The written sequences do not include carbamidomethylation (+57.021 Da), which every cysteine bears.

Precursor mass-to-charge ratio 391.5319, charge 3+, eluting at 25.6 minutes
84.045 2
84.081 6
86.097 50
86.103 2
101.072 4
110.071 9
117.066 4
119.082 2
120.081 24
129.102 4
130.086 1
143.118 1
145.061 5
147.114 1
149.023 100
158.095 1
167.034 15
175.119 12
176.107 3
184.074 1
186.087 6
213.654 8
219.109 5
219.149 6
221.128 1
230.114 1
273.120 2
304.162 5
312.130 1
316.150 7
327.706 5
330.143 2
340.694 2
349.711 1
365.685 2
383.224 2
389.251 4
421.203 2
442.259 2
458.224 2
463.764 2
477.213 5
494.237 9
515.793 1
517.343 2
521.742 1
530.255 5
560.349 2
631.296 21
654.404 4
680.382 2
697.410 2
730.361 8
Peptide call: IGSGQVHW(+3.99)ER (confidence 90%)
Mods: oxidation to kynurenine on W8
Bond coverage: 7 of 9
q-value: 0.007
Residues the ladder does not order: G2-S3, G4-Q5
Marked peaks: 175.12 is y1 | 304.16 is y2 | 494.24 is y3 | 631.30 is y4 | 316.15 is y4++ | 730.36 is y5 | 365.69 is y5++ | 458.22 is y7++ | 530.26 is y9++ | 158.10 is y1-NH3 | 477.21 is y3-NH3 | 421.20 is y6-NH3++ | 521.74 is y9-NH3++ | 143.12 is a2 | 273.12 is internal SGQ | 330.14 is internal GSGQ | 84.05 is immonium E-H2O | 86.10 is immonium L/I | 101.07 is immonium Q | 110.07 is immonium H

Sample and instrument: Sampled organism(s): Dreissena polymorpha. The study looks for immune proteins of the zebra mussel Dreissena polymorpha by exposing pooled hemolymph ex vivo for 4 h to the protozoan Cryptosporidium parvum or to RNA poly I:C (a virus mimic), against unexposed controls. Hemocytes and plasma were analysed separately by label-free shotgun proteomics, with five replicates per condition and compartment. Protease used: trypsin. Recorded on Q Exactive HF.